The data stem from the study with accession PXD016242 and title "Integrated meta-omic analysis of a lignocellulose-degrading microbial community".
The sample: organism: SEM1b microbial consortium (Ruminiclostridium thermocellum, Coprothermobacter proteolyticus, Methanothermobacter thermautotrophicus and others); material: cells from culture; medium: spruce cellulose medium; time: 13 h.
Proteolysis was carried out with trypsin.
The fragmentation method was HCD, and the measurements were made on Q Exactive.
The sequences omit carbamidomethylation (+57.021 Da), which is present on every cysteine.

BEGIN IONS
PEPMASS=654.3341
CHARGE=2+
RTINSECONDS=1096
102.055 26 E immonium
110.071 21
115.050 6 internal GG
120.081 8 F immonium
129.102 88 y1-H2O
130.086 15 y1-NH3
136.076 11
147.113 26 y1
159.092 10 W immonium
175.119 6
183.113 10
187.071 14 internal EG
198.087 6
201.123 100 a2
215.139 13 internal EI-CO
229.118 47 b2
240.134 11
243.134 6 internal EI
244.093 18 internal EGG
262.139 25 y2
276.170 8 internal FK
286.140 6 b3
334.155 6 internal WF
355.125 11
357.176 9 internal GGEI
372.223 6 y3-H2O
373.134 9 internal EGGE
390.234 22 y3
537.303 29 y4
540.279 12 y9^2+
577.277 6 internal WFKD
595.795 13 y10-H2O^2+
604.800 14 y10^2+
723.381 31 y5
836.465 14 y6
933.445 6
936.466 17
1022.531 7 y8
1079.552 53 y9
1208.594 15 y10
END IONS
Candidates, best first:
- VEGGEIWFKDK [99%]
Calculated mass: 1306.6558 Da
Explained intensity: 87%
Cleavages seen: 9 of 10
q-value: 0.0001
From protein: Oligopeptide transport ATP-binding protein AppD (appD, B5Y897)